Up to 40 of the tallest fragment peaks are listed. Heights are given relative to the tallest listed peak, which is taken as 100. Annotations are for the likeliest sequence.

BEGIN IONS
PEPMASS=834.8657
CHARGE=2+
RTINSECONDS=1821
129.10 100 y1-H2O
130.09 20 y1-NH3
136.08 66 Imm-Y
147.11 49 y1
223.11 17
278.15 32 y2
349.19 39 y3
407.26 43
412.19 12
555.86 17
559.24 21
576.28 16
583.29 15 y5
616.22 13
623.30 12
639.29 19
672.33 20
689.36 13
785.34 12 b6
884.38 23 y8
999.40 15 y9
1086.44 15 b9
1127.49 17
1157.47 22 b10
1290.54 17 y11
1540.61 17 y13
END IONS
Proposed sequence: KSYYQDGEDAYAMK 99%
Modifications: none
Monoisotopic mass: 1667.7137 Da
Precursor mass error: +1.9 ppm
Bonds covered: 9 of 13
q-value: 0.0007
Neutral mass: 1667.717 Da
Order not fixed by the main ion series: S2-Y3, Y4-Q5, G7-D9

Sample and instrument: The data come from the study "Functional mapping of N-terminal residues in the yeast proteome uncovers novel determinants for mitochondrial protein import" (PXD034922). Species: Saccharomyces cerevisiae. Experimental condition: strain: BY4741; material: cells; genotype: ARD1-protein A tagged; treatment: bait Ard1p (NatA); extract: IgG affinity purification of translating ribosomes (sel-TRAP). Enzymatic digestion was performed using trypsin. Fragmentation by HCD; spectra measured on Q Exactive.